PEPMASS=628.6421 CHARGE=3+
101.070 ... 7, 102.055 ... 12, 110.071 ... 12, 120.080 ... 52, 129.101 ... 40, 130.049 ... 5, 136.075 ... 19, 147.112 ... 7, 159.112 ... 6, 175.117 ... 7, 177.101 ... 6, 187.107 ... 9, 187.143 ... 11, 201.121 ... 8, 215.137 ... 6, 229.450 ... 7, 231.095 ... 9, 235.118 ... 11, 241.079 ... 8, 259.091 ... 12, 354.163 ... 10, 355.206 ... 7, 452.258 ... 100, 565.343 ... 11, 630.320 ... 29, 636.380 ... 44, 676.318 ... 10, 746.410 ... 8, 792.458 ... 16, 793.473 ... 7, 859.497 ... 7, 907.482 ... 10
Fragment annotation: y4 = 452.258, imm. F = 120.080, y6 = 636.380, y1-H2O = 129.101, y8 = 792.458, b2 = 259.091, a1 = 102.055, imm. H = 110.071, internal PH = 235.118, y5 = 565.343, b3-H2O = 354.163, y9 = 907.482, a2 = 231.095, y2-NH3 = 201.121, b2-H2O = 241.079, y1 = 147.112, y3 = 355.206
ID: EELGNTGFEDGVAIPHAK
Certainty: 90%
PTMs: none | Molecular formula: C82H126N22O29 | Error: -0.9 ppm | Backbone bonds with an ion: 8 of 17 | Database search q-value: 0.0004 | Source protein: protein-N(pi)-phosphohistidine--D-fructose phosphotransferase (VC_1826, Q9KR21) | Organism: Vibrio cholerae | Residues whose order the peaks leave open: L3-E9, G11-V12, H16-A17

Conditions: Species: Vibrio cholerae O1 biovar El Tor str. N16961. Recorded for this sample: material: cell lysate immunoprecipitate; genotype: wild type with SPA-tagged vcdP over-expression plasmid; treatment: anti-FLAG pull-down; medium: LB; time: mid-log phase. Proteins were subjected to digestion with trypsin. Fragmentation was carried out by HCD, with Q Exactive Plus as the instrument.